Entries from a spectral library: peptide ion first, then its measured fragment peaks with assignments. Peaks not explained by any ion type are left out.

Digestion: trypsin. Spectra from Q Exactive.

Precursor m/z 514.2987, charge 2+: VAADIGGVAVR
72.082 664 imm(V)
86.097 251 imm(L/I)
115.087 32 int(AA-CO)
143.082 48 int(AA)
143.118 555 a2
171.113 861 b2
175.120 100 y1
187.072 43 int(AD)
201.124 47 int(DI-CO)
229.119 20 int(DI)
242.151 117 b3
257.161 20 y2-NH3
258.109 157 int(AAD)
274.188 43 y2
285.157 25 int(GGVA)
300.156 29 int(ADI)
328.195 31 y3-NH3
336.214 31 y7++
345.226 65 y3
357.178 265 b4
371.192 48 int(AADI)
442.269 52 a5
444.293 23 y4
470.263 17 b5
501.316 158 y5
558.338 999 y6
671.422 417 y7
786.450 374 y8
857.487 586 y9
928.525 196 y10
Confidence in the match: very high, 99%

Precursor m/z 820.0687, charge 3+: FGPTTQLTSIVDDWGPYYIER
173.128 23 int(SI-CO)
175.120 142 y1
201.123 23 int(SI)
230.114 18 int(TQ)
233.128 67 int(PY-CO)
261.124 84 int(PY)
274.120 22 int(DW-CO)
302.115 20 int(DW)
304.163 66 y2
330.130 59 int(VDD)
417.248 87 y3
420.718 107 y6++
449.229 60 y7++
580.313 176 y4
614.293 46 b6-H2O
632.303 66 b6
727.382 22 b7-H2O
743.375 112 y5
745.392 84 b7
814.403 18 prec-NH3+++
828.427 64 b8-H2O
840.428 542 y6
846.447 65 b8
879.434 23 y7-H2O
897.448 999 y7
915.459 107 b9-H2O
1028.546 108 b10-H2O
1083.532 209 y8
1198.558 126 y9
1313.586 246 y10
1412.653 88 y11
Confidence in the match: very high, 99%

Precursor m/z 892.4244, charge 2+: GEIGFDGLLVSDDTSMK
187.071 407 b2
466.235 275 y4
581.270 358 y5
783.320 999 y7
882.389 813 y8
883.422 379 prec-H2O++
977.471 321 y9-H2O
995.474 948 y9
1108.550 254 y10
1165.578 528 y11
1280.604 790 y12
1427.669 299 y13
1484.683 488 y14
Confidence in the match: very high, 99%

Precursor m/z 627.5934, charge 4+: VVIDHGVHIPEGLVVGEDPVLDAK
187.072 197 int(EG)
197.129 67 int(PV)
199.145 117 b2
201.125 50 y2-NH3
218.151 235 y2
227.103 61 int(PE)
284.125 315 int(PEG)
302.101 82 int(GED)
321.696 233 y6++
333.178 147 y3
397.208 180 int(IPEG)
401.170 87 int(VGED)
425.241 165 int(DPVL)
429.238 66 b8++
446.262 213 y4
485.778 90 b9++
496.279 131 int(PEGLV)
545.337 122 y5
598.829 57 b11++
642.384 690 y6
683.880 999 b13++
720.400 83 b7
733.414 397 b14++
757.408 220 y7
857.464 210 b8
886.456 90 y8
942.555 77 a9
943.473 500 y9
970.555 575 b9
1042.546 117 y10
1253.665 59 b12
Confidence in the match: very high, 99%